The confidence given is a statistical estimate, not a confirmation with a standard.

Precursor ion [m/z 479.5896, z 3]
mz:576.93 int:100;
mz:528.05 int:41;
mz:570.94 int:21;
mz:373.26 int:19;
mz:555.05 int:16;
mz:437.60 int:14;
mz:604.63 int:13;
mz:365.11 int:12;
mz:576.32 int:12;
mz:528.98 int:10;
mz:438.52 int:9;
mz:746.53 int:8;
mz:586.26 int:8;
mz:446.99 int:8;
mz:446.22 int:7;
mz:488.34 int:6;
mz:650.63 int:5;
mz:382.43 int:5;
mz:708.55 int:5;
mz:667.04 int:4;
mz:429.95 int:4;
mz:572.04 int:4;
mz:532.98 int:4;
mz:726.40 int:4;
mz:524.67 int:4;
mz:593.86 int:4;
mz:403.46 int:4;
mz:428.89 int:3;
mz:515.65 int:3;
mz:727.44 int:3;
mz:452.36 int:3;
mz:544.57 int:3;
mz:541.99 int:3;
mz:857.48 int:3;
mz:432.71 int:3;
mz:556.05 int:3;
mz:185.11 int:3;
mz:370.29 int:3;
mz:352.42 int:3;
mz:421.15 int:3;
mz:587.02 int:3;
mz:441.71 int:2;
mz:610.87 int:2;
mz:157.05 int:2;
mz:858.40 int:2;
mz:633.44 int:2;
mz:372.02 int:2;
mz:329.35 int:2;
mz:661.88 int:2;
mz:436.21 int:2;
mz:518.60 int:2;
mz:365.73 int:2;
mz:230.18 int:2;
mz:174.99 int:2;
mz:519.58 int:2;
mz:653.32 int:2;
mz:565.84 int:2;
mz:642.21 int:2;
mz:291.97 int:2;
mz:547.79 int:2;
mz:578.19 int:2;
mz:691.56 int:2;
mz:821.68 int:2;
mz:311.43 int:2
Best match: NDVHLEIKDPTR [0.99]
PTMs: none
Theoretical neutral mass: 1435.7419 Da
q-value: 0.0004
Protein's organism: Bos taurus
Measured neutral mass: 1435.747 Da
Order not shown by the fragments: H4-L5, I7-K8, P10-R12
Assignments: y3 at 373.26; y9 2+ at 555.05; y10 2+ at 604.63; y6 2+ at 365.11; y4 at 488.34; b6 at 708.55; y7 2+ at 429.95; b9 2+ at 532.98; b3 at 329.35; y11 2+ at 661.88; b2 at 230.18

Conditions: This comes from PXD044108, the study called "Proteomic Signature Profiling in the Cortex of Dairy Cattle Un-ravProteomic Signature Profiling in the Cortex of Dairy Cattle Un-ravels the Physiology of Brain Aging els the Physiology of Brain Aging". Biological source: Bos taurus. Sample details: material: brain cortex; health: healthy; treatment: adult (7-12 years). The peptides result from digestion with trypsin. The mass spectrometer used was LTQ Orbitrap, with CID as the fragmentation method. Fragment m/z values are accurate only to about 0.5.